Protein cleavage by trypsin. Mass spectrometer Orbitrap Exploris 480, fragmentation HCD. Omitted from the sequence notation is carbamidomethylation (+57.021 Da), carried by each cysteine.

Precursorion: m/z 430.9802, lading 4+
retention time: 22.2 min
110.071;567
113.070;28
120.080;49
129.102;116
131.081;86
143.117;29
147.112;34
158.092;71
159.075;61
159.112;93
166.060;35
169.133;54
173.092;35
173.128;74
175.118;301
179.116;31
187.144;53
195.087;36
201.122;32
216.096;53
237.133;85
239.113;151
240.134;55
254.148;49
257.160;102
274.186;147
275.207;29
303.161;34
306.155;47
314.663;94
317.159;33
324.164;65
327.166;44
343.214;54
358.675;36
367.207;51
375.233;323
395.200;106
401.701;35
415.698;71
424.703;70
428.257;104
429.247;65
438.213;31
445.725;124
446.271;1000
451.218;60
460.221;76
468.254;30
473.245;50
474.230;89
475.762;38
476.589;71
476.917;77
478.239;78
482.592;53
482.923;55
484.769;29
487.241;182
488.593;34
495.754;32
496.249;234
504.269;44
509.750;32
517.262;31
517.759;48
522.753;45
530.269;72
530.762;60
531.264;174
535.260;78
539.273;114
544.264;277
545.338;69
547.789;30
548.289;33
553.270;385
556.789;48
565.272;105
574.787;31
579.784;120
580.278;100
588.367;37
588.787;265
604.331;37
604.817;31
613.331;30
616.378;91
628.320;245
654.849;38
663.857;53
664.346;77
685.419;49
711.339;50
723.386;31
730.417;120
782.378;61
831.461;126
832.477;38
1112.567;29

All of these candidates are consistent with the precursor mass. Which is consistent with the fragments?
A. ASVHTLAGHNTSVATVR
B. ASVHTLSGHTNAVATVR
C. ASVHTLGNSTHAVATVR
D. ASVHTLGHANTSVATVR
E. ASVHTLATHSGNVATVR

Option B.

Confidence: 99%
Interpreted peaks:
110.071	H immonium
131.081	a2
158.092	y1-NH3
159.075	b2
173.092	internal-AT
173.128	internal-LS-CO
175.118	y1
179.116	y3-H2O^2+
195.087	internal-GH
201.122	internal-LS
216.096	internal-TN
237.133	internal-VH
239.113	internal-HT
240.134	b3-H2O
257.160	y2-NH3
274.186	y2
306.155	internal-SVH-H2O
324.164	internal-SVH
367.207	a4
375.233	y3
395.200	b4
428.257	y4-H2O
429.247	y4-NH3
445.725	b9^2+
446.271	y4
468.254	a5
475.762	y9-H2O^2+
478.239	b5-H2O
484.769	y9^2+
487.241	b10-H2O^2+
488.593	y14^3+
496.249	b5
504.269	y10-H2O^2+
544.264	b11-H2O^2+
545.338	y5
547.789	y11-H2O^2+
548.289	y11-H2O^2+ isotope
553.270	b11^2+
556.789	y11^2+
579.784	b12-H2O^2+
580.278	b12-NH3^2+
588.787	b12^2+
604.331	y12-H2O^2+
604.817	y12-NH3^2+
613.331	y12^2+
616.378	y6
654.849	y13-H2O^2+
663.857	y13^2+
723.386	y14-H2O^2+
730.417	y7
831.461	y8
1112.567	y11